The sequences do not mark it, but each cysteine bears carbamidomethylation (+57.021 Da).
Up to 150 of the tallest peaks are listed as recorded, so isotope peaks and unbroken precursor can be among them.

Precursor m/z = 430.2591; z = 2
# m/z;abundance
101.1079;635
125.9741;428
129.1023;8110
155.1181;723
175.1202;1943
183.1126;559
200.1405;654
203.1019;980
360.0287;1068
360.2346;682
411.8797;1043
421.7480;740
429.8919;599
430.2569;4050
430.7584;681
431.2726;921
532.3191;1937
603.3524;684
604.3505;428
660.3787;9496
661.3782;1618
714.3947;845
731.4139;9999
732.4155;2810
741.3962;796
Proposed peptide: KAGATAGKR
Match confidence: 99%
Mods: none
Elemental formula: C35H66N14O11
Error: +0.1 ppm
Intensity explained: 72%
Cleavages seen: 6 of 8
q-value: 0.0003
Organism: Homo sapiens
Measured neutral mass: 858.504 Da
Order taken from the database: T5-A6, G7-K8
Labelled peaks: 101.1079: a1 | 175.1202: y1 | 183.1126: b2-NH3 | 200.1405: b2 | 360.2346: y3 | 421.7480: p-NH3++ | 430.2569: p++ | 430.7584: p++ 13C | 532.3191: y5 | 603.3524: y6 | 604.3505: y6 13C | 660.3787: y7 | 661.3782: y7 13C | 714.3947: y8-NH3 | 731.4139: y8 | 732.4155: y8 13C

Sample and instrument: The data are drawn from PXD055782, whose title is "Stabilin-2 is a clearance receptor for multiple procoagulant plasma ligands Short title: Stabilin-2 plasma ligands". Species of origin: Homo sapiens. Recorded for this sample: material: cultured cells incubated with human plasma; treatment: human plasma and biotin (TurboID proximity labeling); extract: streptavidin pull-down of biotinylated proteins. Proteolysis was carried out with trypsin. The peptide ions were fragmented by HCD; the mass spectrometer was Q Exactive.